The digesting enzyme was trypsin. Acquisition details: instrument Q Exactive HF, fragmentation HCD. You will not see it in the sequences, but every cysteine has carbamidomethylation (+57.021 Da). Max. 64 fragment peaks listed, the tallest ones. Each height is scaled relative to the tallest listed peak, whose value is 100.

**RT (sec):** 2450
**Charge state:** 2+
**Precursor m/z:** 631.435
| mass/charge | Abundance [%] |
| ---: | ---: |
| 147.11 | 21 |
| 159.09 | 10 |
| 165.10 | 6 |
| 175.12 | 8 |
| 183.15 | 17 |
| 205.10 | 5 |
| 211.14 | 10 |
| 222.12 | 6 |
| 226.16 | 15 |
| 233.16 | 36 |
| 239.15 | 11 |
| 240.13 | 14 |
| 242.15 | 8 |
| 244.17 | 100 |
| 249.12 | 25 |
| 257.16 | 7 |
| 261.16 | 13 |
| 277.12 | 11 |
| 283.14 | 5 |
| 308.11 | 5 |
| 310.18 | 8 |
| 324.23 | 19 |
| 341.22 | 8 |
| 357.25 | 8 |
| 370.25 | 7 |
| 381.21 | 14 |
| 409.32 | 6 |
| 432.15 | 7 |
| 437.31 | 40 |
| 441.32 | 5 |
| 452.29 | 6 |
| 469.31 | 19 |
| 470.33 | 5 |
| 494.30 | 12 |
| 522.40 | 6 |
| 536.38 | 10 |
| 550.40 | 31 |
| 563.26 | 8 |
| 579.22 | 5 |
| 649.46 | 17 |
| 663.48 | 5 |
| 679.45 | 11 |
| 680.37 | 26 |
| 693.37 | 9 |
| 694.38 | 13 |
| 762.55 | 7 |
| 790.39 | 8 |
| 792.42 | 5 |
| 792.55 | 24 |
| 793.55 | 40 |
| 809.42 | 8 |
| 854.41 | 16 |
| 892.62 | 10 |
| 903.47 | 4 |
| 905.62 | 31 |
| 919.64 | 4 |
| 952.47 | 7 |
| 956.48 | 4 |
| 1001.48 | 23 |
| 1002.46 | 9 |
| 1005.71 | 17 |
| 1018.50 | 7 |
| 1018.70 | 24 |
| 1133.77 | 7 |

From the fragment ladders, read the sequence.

A precursor at m/z 631.435 with charge 2+ means a neutral mass of 1260.855 Da.

y series read C-terminus first; origin at water plus a proton (19.018):
y1 147.11: +128.09 = K
y2 244.17: +97.06 = P
y3 357.25: +113.08 = L/I
y 793.55: +436.30 = residues left unassigned
y 892.62: +99.07 = V
y 1005.71: +113.09 = L/I
y 1133.77: +128.06 = Q
From the last y ion to the intact peptide (MH+): 128.09 = K

b ions read from the N-terminal end; the starting point is a proton (1.007):
b2 257.16: +256.15 = tentatively K + Q, order unknown
b3 370.25: +113.09 = L/I
b4 469.31: +99.06 = V
b6 679.45: +210.14 = tentatively L/I + P, order unknown
b8 905.62: +226.17 = a mass that would fit L/I + L/I
b9 1018.70: +113.08 = L/I
Last b -> MH+ - H2O (whole peptide): 225.15 = tentatively K + P, order unknown

From these steps alone: KQLV<gap 210.14><gap 226.17>LPK. Any L could be I.

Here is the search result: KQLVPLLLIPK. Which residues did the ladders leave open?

Gap 210.14 -> PL (210.137)
Gap 226.17 -> LL (226.168)
The whole peptide comes to 1260.853 Da, against 1260.855 measured.

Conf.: 99%
Fragment ions: 244.17 y2, 437.31 internal PLLL, 793.55 y7, 905.62 b8, 550.40 internal PLLLI, 1018.70 b9, 147.11 y1, 469.31 b4, 324.23 internal PLL, 183.15 internal PL-CO, 1005.71 y9, 226.16 y2-H2O, 240.13 b2-NH3, 679.45 b6, 239.15 b2-H2O, 211.14 internal PL, 892.62 y8, 341.22 internal QLV, 242.15 internal QL, 357.25 y3, 1133.77 y10, 257.16 b2, 370.25 b3, 452.29 b4-NH3, 441.32 a4
Likely also present: FLFCAEAIYK (2+), giving 261.16 b2, 310.18 y2, 494.30 y4, 694.38 y6, 854.41 y7, 952.47 b8, 1001.48 y8